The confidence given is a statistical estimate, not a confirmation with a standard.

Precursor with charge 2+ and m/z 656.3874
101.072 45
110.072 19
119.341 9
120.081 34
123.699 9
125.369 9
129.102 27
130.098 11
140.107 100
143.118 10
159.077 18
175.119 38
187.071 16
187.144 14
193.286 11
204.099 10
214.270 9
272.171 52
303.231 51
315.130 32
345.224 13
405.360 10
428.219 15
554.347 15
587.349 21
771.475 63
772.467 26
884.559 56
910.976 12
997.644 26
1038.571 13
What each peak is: 101.072: imm(Q) | 159.077: a2 | 175.119: y1 | 187.071: b2 | 315.130: b3 | 345.224: y3 | 428.219: b4 | 554.347: y9-H2O^2 | 587.349: y5 | 771.475: y6 | 884.559: y7 | 997.644: y8
Shortlist:
1. DAQLIK(+56.03)ELGLR (90%)
Modified residues: propionylation on K6; Precursor mass error: +3.4 ppm; Share of listed intensity explained: 45%; Bonds covered: 7 of 10; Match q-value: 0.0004; Order not shown by the fragments: D1-A2, E7-L8, G9-L10

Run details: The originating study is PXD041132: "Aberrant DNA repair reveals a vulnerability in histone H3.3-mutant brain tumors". Origin (species): Homo sapiens. Experimental condition: run type: blank. Digestion of the proteins employed trypsin. Note that the data were acquired on Q Exactive HF with HCD fragmentation.